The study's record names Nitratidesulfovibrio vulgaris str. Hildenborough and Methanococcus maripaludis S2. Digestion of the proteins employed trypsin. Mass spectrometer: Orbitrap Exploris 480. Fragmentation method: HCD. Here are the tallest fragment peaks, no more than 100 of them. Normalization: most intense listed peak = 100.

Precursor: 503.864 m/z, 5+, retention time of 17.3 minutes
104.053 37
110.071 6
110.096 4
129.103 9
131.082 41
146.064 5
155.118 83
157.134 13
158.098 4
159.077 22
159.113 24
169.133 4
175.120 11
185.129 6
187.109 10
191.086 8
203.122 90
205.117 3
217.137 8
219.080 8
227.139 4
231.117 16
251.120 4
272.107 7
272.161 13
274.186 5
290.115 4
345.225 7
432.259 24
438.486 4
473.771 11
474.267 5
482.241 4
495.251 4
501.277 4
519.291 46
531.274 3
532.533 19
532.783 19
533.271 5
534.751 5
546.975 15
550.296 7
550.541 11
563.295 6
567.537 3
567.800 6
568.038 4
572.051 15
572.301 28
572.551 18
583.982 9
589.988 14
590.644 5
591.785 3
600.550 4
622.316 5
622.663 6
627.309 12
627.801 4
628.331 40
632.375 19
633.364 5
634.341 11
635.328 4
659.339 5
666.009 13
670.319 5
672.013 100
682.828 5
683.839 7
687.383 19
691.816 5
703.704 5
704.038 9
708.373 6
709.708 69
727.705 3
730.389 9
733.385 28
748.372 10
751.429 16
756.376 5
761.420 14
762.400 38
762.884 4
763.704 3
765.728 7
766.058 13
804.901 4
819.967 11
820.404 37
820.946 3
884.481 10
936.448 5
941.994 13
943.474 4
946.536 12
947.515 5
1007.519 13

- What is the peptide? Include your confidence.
  VMSAIMDEHKGRVDGKELSSAVR
Confidence: confident
Alternative assignments: none

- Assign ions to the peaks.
  * 672.013 = y18+++
* 203.122 = a2
* 709.708 = y19+++
* 519.291 = y5
* 131.082 = internal-SA-CO
* 628.331 = y17+++
* 762.400 = y21+++
* 104.053 = imm(M)
* 572.301 = y11-NH3++
* 733.385 = y20+++
* 432.259 = y4
* 159.077 = internal-SA
* 632.375 = y6
* 687.383 = y13++
* 751.429 = y14++
* 231.117 = b2
* 546.975 = y15+++
* 589.988 = y16+++
* 761.420 = y7
* 1007.519 = y18++
* 157.134 = internal-AI-CO
* 941.994 = y17++
* 272.161 = internal-SAI
* 946.536 = y9
* 473.771 = y9++
* 175.120 = y1
* 819.967 = y15++
* 884.481 = y16++
* 191.086 = internal-MS-CO
* 219.080 = internal-MS
* 345.225 = y3
* 110.071 = imm(H)
* 185.129 = internal-AI
* 274.186 = y2